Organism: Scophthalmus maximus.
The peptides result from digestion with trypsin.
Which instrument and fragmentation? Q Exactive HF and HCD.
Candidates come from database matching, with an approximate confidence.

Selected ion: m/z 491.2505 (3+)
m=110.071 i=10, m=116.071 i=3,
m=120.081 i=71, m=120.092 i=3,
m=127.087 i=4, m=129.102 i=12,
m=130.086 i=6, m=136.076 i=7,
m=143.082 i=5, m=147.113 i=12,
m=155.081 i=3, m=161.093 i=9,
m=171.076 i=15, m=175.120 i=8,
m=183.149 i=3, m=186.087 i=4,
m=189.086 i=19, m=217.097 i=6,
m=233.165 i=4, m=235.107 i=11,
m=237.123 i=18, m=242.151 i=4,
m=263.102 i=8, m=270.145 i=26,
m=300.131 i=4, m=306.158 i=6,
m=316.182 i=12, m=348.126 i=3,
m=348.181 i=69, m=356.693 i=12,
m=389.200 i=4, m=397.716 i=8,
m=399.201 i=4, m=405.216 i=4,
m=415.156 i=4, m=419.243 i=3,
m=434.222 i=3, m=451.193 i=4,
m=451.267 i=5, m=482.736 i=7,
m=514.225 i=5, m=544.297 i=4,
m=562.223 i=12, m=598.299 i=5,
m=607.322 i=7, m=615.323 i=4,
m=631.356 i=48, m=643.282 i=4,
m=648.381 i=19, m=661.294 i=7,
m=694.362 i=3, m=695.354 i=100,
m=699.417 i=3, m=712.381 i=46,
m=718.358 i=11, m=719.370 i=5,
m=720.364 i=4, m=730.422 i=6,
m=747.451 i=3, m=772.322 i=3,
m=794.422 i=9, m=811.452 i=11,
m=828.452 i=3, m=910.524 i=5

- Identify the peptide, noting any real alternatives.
  FDGGGQVVPAHIM(ox)K, 99%

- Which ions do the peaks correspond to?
  110.07 imm(H), 120.08 imm(F), 129.10 y1-18, 130.09 y1-17, 147.11 y1, 186.09 GQ internal, 235.11 a2, 263.10 b2, 300.13 GGGQ internal, 306.16 PAH internal, 348.18 y6-17^2, 356.69 y6^2, 397.72 y7-17^2, 544.30 y4, 562.22 b6, 598.30 y5-17, 615.32 y5, 643.28 b7-18, 648.38 y6-64, 661.29 b7, 695.35 y6-17, 712.38 y6, 747.45 y7-64, 794.42 y7-17, 811.45 y7, 910.52 y8

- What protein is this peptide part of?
  Dihydrolipoamide acetyltransferase component of pyruvate dehydrogenase complex (F2P81_005084, A0A2U9C1C2), residues 446 to 459; it is shared, with other genes numbering 1.

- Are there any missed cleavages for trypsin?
  No.

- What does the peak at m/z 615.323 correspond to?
  The peak at m/z 615.323 is assigned to y5, which represents the last 5 residues (AHIMK), charge 1+.

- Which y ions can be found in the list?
  y1, y4, y5, y6, y7 and y8.